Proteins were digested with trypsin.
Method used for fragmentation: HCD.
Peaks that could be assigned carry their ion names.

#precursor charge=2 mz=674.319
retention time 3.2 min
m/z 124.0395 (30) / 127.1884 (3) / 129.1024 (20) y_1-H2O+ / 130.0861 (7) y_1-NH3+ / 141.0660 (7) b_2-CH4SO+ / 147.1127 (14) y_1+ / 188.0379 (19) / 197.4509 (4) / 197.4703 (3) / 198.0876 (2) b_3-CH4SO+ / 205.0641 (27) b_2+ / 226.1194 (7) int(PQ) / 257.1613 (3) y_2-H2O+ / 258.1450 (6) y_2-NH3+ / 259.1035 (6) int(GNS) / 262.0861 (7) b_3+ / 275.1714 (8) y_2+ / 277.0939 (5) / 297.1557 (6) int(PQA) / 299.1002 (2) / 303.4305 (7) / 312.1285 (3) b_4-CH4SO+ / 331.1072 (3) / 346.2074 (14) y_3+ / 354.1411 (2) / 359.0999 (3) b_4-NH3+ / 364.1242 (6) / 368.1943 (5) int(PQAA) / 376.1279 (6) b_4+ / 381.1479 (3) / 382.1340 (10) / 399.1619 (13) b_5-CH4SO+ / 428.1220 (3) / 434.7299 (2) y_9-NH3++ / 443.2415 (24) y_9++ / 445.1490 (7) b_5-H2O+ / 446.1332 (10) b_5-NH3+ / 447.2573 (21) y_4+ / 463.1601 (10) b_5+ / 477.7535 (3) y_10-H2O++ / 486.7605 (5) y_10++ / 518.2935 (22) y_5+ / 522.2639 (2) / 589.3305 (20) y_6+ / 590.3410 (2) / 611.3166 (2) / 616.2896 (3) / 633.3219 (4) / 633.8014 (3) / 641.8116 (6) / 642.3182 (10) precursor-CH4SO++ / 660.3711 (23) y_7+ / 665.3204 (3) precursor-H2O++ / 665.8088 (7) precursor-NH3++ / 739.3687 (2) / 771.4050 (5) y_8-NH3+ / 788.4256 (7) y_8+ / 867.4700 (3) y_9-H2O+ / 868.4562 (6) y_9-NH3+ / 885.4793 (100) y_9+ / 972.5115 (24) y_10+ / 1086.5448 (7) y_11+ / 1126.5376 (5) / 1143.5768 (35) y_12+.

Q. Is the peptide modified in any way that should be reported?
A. Yes, specifically oxidation on M2.

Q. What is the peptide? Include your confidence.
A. GM[Oxidation]GNSPQAAATAQK, 99%